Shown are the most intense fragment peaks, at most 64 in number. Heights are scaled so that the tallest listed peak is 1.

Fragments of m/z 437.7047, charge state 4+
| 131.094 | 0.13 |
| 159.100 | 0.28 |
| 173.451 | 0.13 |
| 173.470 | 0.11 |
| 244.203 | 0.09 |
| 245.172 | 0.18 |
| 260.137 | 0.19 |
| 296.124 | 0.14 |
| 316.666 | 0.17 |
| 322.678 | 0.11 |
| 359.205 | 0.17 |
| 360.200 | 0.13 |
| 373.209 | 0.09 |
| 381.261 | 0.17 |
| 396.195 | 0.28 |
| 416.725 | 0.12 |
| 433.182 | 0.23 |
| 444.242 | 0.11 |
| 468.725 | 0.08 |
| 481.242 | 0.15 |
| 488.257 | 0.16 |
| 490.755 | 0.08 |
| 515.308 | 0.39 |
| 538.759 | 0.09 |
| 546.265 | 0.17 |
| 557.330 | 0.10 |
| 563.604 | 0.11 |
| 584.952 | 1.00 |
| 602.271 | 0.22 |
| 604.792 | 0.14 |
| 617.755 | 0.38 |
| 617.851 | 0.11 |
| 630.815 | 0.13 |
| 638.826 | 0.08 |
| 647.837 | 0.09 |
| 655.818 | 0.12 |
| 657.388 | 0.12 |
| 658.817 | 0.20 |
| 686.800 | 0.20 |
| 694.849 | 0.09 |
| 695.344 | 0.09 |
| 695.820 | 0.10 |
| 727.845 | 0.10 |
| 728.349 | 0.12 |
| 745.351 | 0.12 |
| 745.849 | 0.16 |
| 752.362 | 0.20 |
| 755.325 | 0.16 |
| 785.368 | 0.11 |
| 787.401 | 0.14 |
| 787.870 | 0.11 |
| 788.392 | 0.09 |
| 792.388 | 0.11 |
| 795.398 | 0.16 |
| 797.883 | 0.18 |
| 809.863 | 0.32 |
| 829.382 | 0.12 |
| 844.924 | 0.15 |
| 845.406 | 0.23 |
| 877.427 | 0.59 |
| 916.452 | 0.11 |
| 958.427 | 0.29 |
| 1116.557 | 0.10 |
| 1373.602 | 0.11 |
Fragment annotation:
| m/z | ion |
|---|---|
| 131.094 | z1 +K |
| 260.137 | z2 +E |
| 359.205 | z3 +V |
| 515.308 | z4 +R |
| 322.678 | z5(2+) +E |
| 396.195 | z6(2+) +M[Oxidation] |
| 602.271 | z10(2+) |
| 658.817 | z11(2+) +L |
| 296.124 | c2 +YD |
| 433.182 | c3 +H |
| 546.265 | c4 +L |
| 829.382 | c7 +DPA |
| 958.427 | c8 +E |
| 617.755 | c10(2+) +M[Oxidation]E |
| 809.863 | c13(2+) +RVE |
| 792.388 | z6+H |
Best hit: YDHLDPAEM[Oxidation]ERVEK, near certain
Mods: oxidation on M9
Elemental formula: C74H114N20O27S
Calculated mass: 1746.7883 Da
Mass error: +0.8 ppm
Matched intensity: 31%
Backbone bonds with an ion: 10 of 13
Species: Mus musculus
Precursor neutral mass: 1746.790 Da

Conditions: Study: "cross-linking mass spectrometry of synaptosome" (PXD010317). Taxonomy: Mus musculus. Cross-linking mass spectrometry with the MS-cleavable cross-linker DSSO was used to map protein-protein interactions and complex architecture in synaptosome and microsome fractions from mouse hippocampus and cerebellum. Each preparation was fractionated by strong cation exchange and the later, higher-charged fractions were analysed by LC-MS. Sample conditions: run type: fraction series; strain: C57BL/6; material: hippocampus; extract: synaptosome fraction; treatment: DSSO cross-linking; fraction: SCX fraction 19. Enzyme: trypsin. Precursors were fragmented using ETD; instrument: LTQ Orbitrap Elite.